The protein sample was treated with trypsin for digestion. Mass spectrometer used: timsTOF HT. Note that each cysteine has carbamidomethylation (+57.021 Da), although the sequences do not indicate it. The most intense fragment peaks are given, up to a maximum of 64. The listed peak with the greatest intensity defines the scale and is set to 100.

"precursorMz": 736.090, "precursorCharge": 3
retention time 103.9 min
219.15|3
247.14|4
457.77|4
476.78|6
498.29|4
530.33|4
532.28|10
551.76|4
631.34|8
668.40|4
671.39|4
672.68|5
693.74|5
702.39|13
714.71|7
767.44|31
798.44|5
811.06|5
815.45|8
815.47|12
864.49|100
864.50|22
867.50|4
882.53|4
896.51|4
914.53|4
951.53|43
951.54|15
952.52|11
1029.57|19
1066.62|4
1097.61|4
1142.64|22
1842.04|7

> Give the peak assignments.
219.15 a2 | 247.14 b2 | 532.28 b5 | 631.34 b6 | 702.39 b7 | 767.44 y7 | 815.47 b8 | 864.49 y8 | 896.51 b9-H2O | 914.53 b9 | 951.53 y9 | 1029.57 b10 | 1142.64 b11

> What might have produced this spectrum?
VFVGEVAIVDIISPPPDIGIR
How sure: very high, 99%

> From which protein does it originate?
Phage protein (A0A6M4B7D8, Pseudomonas phage), residues 96 to 116.

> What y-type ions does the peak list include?
y7, y8 and y9.

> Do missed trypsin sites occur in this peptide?
Count: 0.

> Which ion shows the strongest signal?
The peak at m/z 864.49 comes from y8, that is, the last 8 residues (PPPDIGIR), charge 1+.